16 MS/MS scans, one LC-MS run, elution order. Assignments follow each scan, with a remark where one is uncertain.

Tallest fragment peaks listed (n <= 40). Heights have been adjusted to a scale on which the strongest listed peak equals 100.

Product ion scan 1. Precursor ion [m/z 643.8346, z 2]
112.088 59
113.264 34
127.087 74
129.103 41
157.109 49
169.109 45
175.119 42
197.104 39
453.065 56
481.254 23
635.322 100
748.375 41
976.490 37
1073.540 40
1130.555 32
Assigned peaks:
mz,ion
175.12,y1
976.49,y10
1073.54,y11
1130.56,y12
481.25,b5
748.38,b8
157.11,y1-H2O
197.10,b2-NH3
635.32,parent-NH3²⁺
112.09,imm(R-NH3)
Likeliest peptide: RGPP(ox)GPP(ox)GPP(ox)GPR - tentative

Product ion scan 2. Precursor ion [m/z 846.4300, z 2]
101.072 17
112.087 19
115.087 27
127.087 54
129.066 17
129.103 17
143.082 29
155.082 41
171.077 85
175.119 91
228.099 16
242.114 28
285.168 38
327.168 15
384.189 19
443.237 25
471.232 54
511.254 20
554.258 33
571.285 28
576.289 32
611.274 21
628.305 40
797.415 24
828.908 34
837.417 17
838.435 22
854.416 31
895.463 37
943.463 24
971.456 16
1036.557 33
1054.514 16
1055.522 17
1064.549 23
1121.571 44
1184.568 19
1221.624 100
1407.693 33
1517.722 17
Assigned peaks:
mz,ion
175.12,y1
571.29,y5
628.31,y6
838.44,y8
895.46,y9
1221.62,y13
1407.69,y15
129.07,b2
285.17,b3
471.23,b5
854.42,b10
1064.55,b12
1121.57,b13
554.26,y5-NH3
611.27,y6-NH3
101.07,a2
443.24,a5
1036.56,a12
837.42,parent-H2O²⁺
127.09,int GP-CO
143.08,int P(ox)G-CO
155.08,int GP
171.08,int P(ox)G
228.10,int P(ox)GG
327.17,int P(ox)GGV
384.19,int P(ox)GGVG
112.09,imm(R-NH3)
Likeliest peptide: GARGEP(ox)GGVGPIGPP(ox)GER - doubtful

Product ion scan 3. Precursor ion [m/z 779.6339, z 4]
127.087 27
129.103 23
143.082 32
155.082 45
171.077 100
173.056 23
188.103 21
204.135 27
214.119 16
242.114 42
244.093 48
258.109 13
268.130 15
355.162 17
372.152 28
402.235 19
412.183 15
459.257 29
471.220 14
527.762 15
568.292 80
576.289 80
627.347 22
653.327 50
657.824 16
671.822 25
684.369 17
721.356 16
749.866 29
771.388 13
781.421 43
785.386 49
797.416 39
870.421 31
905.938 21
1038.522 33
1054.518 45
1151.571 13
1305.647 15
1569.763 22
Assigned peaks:
mz,ion
204.14,y2
402.24,y4
459.26,y5
627.35,y7
684.37,y8
797.42,y9
1054.52,y12
527.76,y12²⁺
1151.57,y13
576.29,y13²⁺
1305.65,y15
653.33,y15²⁺
173.06,b2
244.09,b3
372.15,b5
471.22,b6
671.82,b15²⁺
721.36,b16²⁺
749.87,b17²⁺
1569.76,b18
785.39,b18²⁺
870.42,b20²⁺
905.94,b21²⁺
129.10,y1-H2O
127.09,int PG-CO
143.08,int AA
155.08,int PG
171.08,int P(ox)G
242.11,int GAP(ox)
258.11,int P(ox)GS
268.13,int GPP(ox)
355.16,int PP(ox)GS
Likeliest peptide: DGAAGVKGDRGETGAVGAP(ox)GAPGPP(ox)GSP(ox)GPAGPTGK - leaning

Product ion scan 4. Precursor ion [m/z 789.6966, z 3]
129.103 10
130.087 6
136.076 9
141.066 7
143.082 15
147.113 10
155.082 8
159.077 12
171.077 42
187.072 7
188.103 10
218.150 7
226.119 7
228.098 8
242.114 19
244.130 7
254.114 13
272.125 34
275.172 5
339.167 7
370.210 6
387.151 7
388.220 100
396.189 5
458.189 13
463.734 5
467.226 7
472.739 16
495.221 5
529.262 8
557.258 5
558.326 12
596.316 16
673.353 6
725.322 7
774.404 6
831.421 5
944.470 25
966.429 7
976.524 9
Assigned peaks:
mz,ion
147.11,y1
218.15,y2
275.17,y3
388.22,y4
558.33,y6
673.35,y7
774.40,y8
831.42,y9
944.47,y10
472.74,y10²⁺
187.07,b2
458.19,b5
129.10,y1-H2O
130.09,y1-NH3
370.21,y4-H2O
463.73,y10-H2O²⁺
159.08,a2
272.13,a3
143.08,int P(ox)G-CO
155.08,int PG
171.08,int P(ox)G
226.12,int GPA
228.10,int NP(ox)
242.11,int PGS
339.17,int P(ox)GPA
387.15,int P(ox)GTD
396.19,int P(ox)GPAG
467.23,int P(ox)GPAGA
557.26,int P(ox)GTDGI
Likeliest peptide: GEP(ox)GTPGSP(ox)GPAGASGNP(ox)GTDGIP(ox)GAK - doubtful / GEP(ox)GTP(ox)GSPGPAGASGNP(ox)GTDGIP(ox)GAK - doubtful
The fragments leave the site open.

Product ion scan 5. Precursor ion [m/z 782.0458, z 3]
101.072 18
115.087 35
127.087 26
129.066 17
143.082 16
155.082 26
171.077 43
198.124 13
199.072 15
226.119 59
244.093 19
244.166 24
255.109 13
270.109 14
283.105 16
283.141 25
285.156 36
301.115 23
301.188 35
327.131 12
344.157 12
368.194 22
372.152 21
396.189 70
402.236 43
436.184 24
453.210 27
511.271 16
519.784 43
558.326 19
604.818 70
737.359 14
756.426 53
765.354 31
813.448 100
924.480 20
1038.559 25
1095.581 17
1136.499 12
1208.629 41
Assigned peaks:
mz,ion
244.17,y2
301.19,y3
402.24,y4
558.33,y6
756.43,y8
813.45,y9
1038.56,y11
519.78,y11²⁺
1095.58,y12
1208.63,y13
604.82,y13²⁺
244.09,b3
301.12,b4
372.15,b5
1136.50,b14
924.48,y10-NH3
511.27,y11-NH3²⁺
283.11,b4-H2O
344.16,a5
127.09,int GP-CO
129.07,int AG
143.08,int P(ox)G-CO
155.08,int GP
171.08,int P(ox)G
198.12,int PQ-CO
226.12,int PQ
283.14,int GPQ
396.19,int P(ox)GPQ
453.21,int P(ox)GPQG
101.07,imm(Q)
Likeliest peptide: GDAGAP(ox)GPQGPSGAP(ox)GPQGPTGVTGPK - doubtful

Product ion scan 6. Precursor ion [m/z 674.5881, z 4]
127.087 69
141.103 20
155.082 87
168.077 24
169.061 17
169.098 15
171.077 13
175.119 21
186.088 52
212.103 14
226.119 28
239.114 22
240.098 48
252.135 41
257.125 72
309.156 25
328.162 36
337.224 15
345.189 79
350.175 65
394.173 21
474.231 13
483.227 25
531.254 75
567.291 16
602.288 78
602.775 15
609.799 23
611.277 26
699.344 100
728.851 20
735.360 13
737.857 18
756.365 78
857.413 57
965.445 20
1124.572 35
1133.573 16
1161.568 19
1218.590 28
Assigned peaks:
mz,ion
175.12,y1
345.19,y3
474.23,y4
531.25,y5
602.29,y6
699.34,y7
350.18,y7²⁺
756.37,y8
857.41,y9
1124.57,y12
186.09,b2
257.13,b3
737.86,b17²⁺
328.16,y3-NH3
168.08,b2-H2O
169.06,b2-NH3
239.11,b3-H2O
240.10,b3-NH3
394.17,b5-NH3
602.78,b14-NH3²⁺
728.85,b17-H2O²⁺
127.09,int PG-CO
141.10,int AP-CO
155.08,int PG
169.10,int AP
171.08,int P(ox)G
226.12,int GAP
252.14,int GPP
309.16,int GPPG
Likeliest peptide: QGAPGASGDRGPP(ox)GPVGPPGLTGPAGEP(ox)GR - doubtful

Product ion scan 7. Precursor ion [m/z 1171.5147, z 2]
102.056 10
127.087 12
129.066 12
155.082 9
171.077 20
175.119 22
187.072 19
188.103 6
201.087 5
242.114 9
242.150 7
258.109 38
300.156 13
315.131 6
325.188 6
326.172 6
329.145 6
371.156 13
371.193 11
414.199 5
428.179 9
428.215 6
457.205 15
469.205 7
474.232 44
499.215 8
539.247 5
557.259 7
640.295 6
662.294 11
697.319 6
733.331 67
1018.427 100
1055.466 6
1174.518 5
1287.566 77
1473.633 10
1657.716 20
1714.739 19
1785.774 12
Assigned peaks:
mz,ion
175.12,y1
474.23,y4
662.29,y6
733.33,y7
1018.43,y10
1174.52,y12
1287.57,y13
1473.63,y15
1657.72,y17
1714.74,y18
1785.77,y19
129.07,b2
258.11,b3
371.19,b4
428.22,b5
557.26,b6
1055.47,b12
457.21,y4-NH3
539.25,b6-H2O
127.09,int GP-CO
155.08,int GP
171.08,int P(ox)G
187.07,int GE
201.09,int EA
242.11,int GPS
300.16,int GEL
315.13,int GEAG
371.16,int PSGE
102.06,imm(E)
Likeliest peptide: AGELGEAGPSGEP(ox)GVP(ox)GDAGMP(ox)GER - leaning

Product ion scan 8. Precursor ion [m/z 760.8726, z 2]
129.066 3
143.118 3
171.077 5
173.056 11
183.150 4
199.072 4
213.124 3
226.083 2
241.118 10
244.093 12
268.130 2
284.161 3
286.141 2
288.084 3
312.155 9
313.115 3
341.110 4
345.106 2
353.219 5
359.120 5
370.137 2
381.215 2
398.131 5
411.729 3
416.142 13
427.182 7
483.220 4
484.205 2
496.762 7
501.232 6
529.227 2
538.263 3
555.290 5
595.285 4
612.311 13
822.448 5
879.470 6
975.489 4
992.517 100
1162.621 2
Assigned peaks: -
Likeliest peptide: no reliable match

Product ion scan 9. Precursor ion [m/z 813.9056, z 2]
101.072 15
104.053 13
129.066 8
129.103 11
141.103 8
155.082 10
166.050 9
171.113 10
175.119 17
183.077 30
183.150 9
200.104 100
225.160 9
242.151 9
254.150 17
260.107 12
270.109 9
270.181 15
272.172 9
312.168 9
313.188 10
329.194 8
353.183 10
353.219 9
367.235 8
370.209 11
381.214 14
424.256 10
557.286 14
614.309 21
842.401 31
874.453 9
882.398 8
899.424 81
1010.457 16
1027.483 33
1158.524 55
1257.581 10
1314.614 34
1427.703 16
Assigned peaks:
mz,ion
175.12,y1
272.17,y2
329.19,y3
557.29,y5
614.31,y6
842.40,y8
899.42,y9
1027.48,y10
1158.52,y11
1257.58,y12
1314.61,y13
1427.70,y14
200.10,b2
313.19,b3
370.21,b4
312.17,y3-NH3
882.40,y9-NH3
1010.46,y10-NH3
183.08,b2-NH3
353.18,b4-NH3
155.08,int GP
171.11,int LG
242.15,int QL
260.11,int MQ
270.18,int LGV
101.07,imm(Q)
104.05,imm(M)
Likeliest peptide: AQLGVMQGPMGPMGPR - confident
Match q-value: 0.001 | Source protein: Collagen alpha-1(II) chain (COL2A1, P02458) | Organism: Homo sapiens | Order not shown by the fragments: A1-Q2, P9-M10, P12-M13

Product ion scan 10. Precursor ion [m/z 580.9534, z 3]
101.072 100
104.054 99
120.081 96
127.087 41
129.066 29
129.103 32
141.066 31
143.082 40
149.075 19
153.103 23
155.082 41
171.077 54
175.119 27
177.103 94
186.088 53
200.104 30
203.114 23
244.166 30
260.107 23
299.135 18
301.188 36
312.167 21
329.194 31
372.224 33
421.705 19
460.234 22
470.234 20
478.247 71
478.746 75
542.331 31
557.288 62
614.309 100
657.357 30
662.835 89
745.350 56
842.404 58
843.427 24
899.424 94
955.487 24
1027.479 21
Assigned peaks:
mz,ion
175.12,y1
329.19,y3
460.23,y4
557.29,y5
614.31,y6
745.35,y7
421.71,y8²⁺
1027.48,y10
186.09,b3
312.17,y3-NH3
101.07,imm(Q)
104.05,imm(M)
Likeliest peptide: GGAQLGVMQGPMGPMGPR - confident
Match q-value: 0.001 | Source protein: Collagen alpha-1(II) chain (COL2A1, P02458) | Organism: Homo sapiens | Order not shown by the fragments: G1-A3, Q4-M8, Q9-G10, G16-P17

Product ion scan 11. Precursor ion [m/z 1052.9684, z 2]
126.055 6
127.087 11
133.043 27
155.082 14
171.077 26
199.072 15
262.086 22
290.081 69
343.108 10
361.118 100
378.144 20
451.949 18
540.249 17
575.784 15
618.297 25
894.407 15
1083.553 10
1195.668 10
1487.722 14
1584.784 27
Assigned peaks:
mz,ion
1083.55,y11
1487.72,y15
1584.78,y16
290.08,b2
361.12,b3
343.11,b3-H2O
133.04,a1
262.09,a2
127.09,int PG-CO
155.08,int PG
Likeliest peptide: C(cam)EAC(cam)PPGYSGPTHQGVGLAF - fairly confident
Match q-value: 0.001 | Source protein: Cartilage oligomeric matrix protein (COMP, P49747) | Organism: Homo sapiens | Order not shown by the fragments: C1-E2, P6-S9, G10-F20

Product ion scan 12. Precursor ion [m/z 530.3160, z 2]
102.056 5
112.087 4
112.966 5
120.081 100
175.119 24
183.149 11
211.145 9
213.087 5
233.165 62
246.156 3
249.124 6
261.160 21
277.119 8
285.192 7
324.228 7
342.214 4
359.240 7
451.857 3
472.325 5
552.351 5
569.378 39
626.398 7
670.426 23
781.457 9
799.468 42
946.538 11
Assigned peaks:
mz,ion
175.12,y1
246.16,y2
359.24,y3
472.33,y4
569.38,y5
285.19,y5²⁺
670.43,y6
799.47,y7
946.54,y8
261.16,b2
342.21,y3-NH3
552.35,y5-NH3
781.46,y7-H2O
233.17,a2
183.15,int PI-CO
211.15,int PI
249.12,int FE-CO
277.12,int FE
324.23,int PIL
102.06,imm(E)
112.09,imm(R-NH3)
120.08,imm(F)
Likeliest peptide: LFETPILAR - confident
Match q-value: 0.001 | Source protein: Lactadherin (MFGE8, Q08431) | Organism: Homo sapiens | Order not shown by the fragments: none

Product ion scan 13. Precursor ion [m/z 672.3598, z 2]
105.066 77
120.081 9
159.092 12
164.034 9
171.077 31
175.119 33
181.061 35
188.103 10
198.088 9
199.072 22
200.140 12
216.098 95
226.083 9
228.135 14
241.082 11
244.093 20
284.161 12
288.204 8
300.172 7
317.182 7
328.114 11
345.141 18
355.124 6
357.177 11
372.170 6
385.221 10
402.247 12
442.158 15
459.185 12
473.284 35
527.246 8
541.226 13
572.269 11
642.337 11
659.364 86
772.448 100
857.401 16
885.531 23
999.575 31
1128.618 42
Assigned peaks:
mz,ion
175.12,y1
288.20,y2
402.25,y3
473.28,y4
659.36,y5
772.45,y6
885.53,y7
999.58,y8
1128.62,y9
216.10,b2
345.14,b3
459.19,b4
572.27,b5
385.22,y3-NH3
642.34,y5-NH3
198.09,b2-H2O
199.07,b2-NH3
328.11,b3-NH3
442.16,b4-NH3
188.10,a2
200.14,int NI-CO
226.08,int EN-H2O
228.14,int NI
244.09,int EN
300.17,int IW
357.18,int ENI
372.17,int WAN
159.09,imm(W)
Likeliest peptide: SQENIIWANLR - confident
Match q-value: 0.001 | Source protein: Cartilage oligomeric matrix protein (COMP, P49747) | Organism: Homo sapiens | Order not shown by the fragments: S1-Q2

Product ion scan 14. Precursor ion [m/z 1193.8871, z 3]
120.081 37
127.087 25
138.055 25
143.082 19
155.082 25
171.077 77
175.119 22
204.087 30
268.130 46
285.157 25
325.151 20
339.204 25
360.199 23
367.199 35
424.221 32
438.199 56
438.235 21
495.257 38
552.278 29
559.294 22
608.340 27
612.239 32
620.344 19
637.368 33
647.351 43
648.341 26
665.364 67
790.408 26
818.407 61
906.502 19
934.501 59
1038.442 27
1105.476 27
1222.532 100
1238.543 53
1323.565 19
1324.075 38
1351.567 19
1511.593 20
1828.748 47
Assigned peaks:
mz,ion
175.12,y1
360.20,y3
559.29,y5
1222.53,y11
1351.57,y12
1511.59,y13
1828.75,y16
1238.54,y23²⁺
1323.57,y25²⁺
155.08,b2
268.13,b3
325.15,b4
424.22,b5
495.26,b6
552.28,b7
665.36,b8
934.50,b11
647.35,b8-H2O
127.09,a2
637.37,a8
906.50,a11
143.08,int P(ox)G-CO
171.08,int P(ox)G
285.16,int GVAG
367.20,int PP(ox)GV
438.24,int PP(ox)GVA
120.08,imm(F)
1324.08,y25²⁺ iso1
Likeliest peptide: GPP(ox)GVAGIP(ox)GVP(ox)GP(ox)P(ox)GPPGLP(ox)GFC(cam)EPASC(cam)TM(ox)QAGQR - doubtful / GP(ox)PGVAGIP(ox)GVP(ox)GPP(ox)GPP(ox)GLP(ox)GFC(cam)EPASC(cam)TM(ox)QAGQR - doubtful / GP(ox)PGVAGIP(ox)GVP(ox)GP(ox)P(ox)GPPGLP(ox)GFC(cam)EP(ox)ASC(cam)TMQAGQR - doubtful
The fragments leave the site open.

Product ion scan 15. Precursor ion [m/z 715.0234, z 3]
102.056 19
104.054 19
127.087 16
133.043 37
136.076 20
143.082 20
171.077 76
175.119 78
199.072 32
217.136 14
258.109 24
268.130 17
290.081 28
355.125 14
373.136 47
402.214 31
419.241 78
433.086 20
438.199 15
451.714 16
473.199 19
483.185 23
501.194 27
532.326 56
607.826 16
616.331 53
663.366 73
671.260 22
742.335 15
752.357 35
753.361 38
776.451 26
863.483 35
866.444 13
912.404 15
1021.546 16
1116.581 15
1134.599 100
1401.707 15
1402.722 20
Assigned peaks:
mz,ion
175.12,y1
419.24,y3
532.33,y4
663.37,y5
776.45,y6
863.48,y7
1021.55,y9
1134.60,y10
616.33,y11²⁺
742.34,b9
912.40,b11
402.21,y3-NH3
1116.58,y10-H2O
143.08,int P(ox)G-CO
171.08,int P(ox)G
258.11,int P(ox)GS
268.13,int P(ox)GP
373.14,int P(ox)GSD
438.20,int P(ox)GPP(ox)G
501.19,int P(ox)GSDGA
104.05,imm(M)
Likeliest peptide: AGLP(ox)GSDGAP(ox)GPP(ox)GTSLMLPFR - doubtful

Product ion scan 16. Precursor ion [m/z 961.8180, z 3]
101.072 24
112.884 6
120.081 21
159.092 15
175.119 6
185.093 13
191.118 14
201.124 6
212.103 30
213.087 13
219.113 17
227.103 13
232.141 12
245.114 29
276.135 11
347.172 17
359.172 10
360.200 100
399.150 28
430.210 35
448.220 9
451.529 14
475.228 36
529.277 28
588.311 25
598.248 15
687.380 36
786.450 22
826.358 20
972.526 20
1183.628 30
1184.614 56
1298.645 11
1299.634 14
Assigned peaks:
mz,ion
175.12,y1
232.14,y2
360.20,y3
475.23,y4
588.31,y5
687.38,y6
786.45,y7
972.53,y8
1184.61,y10
1299.63,y11
219.11,b2
347.17,b3
448.22,b4
430.21,b4-H2O
529.28,b5-H2O
191.12,a2
185.09,int DP-CO
201.12,int TV
213.09,int DP
227.10,int PE
276.14,int FQ
399.15,int DPEG
598.25,int PEGDAQ
101.07,imm(Q)
120.08,imm(F)
159.09,imm(W)
Likeliest peptide: AFQTVVLDPEGDAQIDPN(deam)WVVLN(deam)QGR - tentative / AFQTVVLDPEGDAQIDPNWVVLN(deam)QGR at M+1 - tentative
Either deamidation, or the instrument picked a heavier isotope.
Source protein: Cartilage oligomeric matrix protein (COMP, P49747) | Organism: Homo sapiens

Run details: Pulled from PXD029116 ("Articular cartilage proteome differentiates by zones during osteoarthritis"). Species: Homo sapiens. Conditions of this sample: material: articular cartilage; extract: deep zone. Enzymatic digestion was performed using trypsin. Acquired on Q Exactive.